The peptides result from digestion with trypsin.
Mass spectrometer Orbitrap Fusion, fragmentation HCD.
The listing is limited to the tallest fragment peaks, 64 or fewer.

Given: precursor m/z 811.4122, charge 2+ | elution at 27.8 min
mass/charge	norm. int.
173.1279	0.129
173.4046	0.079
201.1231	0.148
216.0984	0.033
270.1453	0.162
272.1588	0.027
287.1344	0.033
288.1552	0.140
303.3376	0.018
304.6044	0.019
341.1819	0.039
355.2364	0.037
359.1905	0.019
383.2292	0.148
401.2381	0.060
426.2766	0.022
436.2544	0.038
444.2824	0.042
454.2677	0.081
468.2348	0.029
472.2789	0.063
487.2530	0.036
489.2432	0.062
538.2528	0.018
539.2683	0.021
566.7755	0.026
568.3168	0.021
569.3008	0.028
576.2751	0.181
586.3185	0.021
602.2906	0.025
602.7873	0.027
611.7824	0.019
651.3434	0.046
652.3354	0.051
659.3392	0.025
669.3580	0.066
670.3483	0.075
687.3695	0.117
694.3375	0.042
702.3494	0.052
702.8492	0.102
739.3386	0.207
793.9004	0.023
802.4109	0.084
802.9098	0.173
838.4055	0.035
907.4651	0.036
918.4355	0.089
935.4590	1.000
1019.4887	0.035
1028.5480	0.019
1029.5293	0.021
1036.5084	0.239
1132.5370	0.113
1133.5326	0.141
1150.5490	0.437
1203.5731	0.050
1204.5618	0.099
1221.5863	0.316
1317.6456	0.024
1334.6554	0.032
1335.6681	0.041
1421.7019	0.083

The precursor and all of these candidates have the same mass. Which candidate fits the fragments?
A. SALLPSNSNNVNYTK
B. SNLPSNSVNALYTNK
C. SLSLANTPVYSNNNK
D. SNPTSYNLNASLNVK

Result: C, SLSLANTPVYSNNNK. Match counts for b and y ions: 1 for A, 0 for B, 17 for C and 1 for D.

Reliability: confident
Fragment annotation: y4 = 489.2432; y5 = 576.2751; y6 = 739.3386; y7 = 838.4055; y8 = 935.4590; y8²⁺ = 468.2348; y9 = 1036.5084; y10 = 1150.5490; y11 = 1221.5863; y12 = 1334.6554; y13 = 1421.7019; b2 = 201.1231; b3 = 288.1552; b4 = 401.2381; b5 = 472.2789; b6 = 586.3185; b7 = 687.3695; y8-NH3 = 918.4355; y9-NH3 = 1019.4887; y10-H2O = 1132.5370; y10-NH3 = 1133.5326; y10-H2O²⁺ = 566.7755; y11-H2O = 1203.5731; y11-NH3 = 1204.5618; y11-H2O²⁺ = 602.2906; y11-NH3²⁺ = 602.7873; y12-NH3 = 1317.6456; y13-H2O²⁺ = 702.3494; y13-NH3²⁺ = 702.8492; b3-H2O = 270.1453; b4-H2O = 383.2292; b5-H2O = 454.2677; b6-H2O = 568.3168; b6-NH3 = 569.3008; b7-H2O = 669.3580; b7-NH3 = 670.3483; b10-H2O = 1028.5480; b10-NH3 = 1029.5293; a2 = 173.1279; a5 = 444.2824; precursor-H2O²⁺ = 802.4109; precursor-NH3²⁺ = 802.9098; internal-NT = 216.0984; internal-SLA = 272.1588; internal-ANT = 287.1344; y12 isotope = 1335.6681